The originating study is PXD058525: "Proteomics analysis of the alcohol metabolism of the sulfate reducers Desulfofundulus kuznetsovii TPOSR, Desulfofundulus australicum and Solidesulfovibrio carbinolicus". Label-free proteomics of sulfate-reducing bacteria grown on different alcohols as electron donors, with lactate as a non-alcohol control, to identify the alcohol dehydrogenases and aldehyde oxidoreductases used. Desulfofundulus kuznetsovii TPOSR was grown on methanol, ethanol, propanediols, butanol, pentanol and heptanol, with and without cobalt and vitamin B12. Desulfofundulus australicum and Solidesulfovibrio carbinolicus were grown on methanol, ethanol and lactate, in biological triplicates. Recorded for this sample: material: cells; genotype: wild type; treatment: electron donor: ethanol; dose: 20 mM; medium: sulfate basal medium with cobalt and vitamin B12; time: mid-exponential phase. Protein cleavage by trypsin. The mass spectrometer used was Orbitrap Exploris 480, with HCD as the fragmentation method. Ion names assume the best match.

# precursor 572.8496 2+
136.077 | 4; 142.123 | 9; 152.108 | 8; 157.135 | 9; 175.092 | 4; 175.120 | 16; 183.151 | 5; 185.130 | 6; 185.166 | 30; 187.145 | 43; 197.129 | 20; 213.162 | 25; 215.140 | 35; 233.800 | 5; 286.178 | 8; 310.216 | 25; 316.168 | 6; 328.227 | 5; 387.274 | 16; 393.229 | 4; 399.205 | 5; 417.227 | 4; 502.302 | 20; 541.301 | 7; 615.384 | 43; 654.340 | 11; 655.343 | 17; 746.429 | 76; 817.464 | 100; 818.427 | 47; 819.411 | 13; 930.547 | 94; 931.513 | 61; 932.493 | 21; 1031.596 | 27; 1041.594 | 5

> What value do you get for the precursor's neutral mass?
It is 1143.685 Da, since (m/z − 1.00728) × 2 gives that value.

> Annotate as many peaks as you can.
175.120 y(1), 387.274 y(3), 502.302 y(4), 615.384 y(5), 746.429 y(6), 817.464 y(7), 930.547 y(8), 1031.596 y(9), 215.140 b(2), 328.227 b(3), 197.129 b(2)-18, 310.216 b(3)-18, 187.145 a(2), 157.135 LA-28 internal, 185.130 LA internal, 185.166 LV-28 internal, 213.162 LV internal, 286.178 TLA internal, 316.168 LAM internal

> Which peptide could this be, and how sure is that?
LTLAMLDLVR [probable, 90%]

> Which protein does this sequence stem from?
Glycosyl transferase (C3Y92_12090, A0A4P6HPB0, Solidesulfovibrio carbinolicus), residues 266 to 275.

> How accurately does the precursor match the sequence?
We calculate m/z 572.8416, so the error is +14.0 ppm.

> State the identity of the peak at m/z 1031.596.
m/z: 1031.596 | Ion: y(9) | Description: the last 9 residues (TLAMLDLVR), charge 1+

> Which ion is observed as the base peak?
m/z 817.464: y(7), the last 7 residues (AMLDLVR), charge 1+.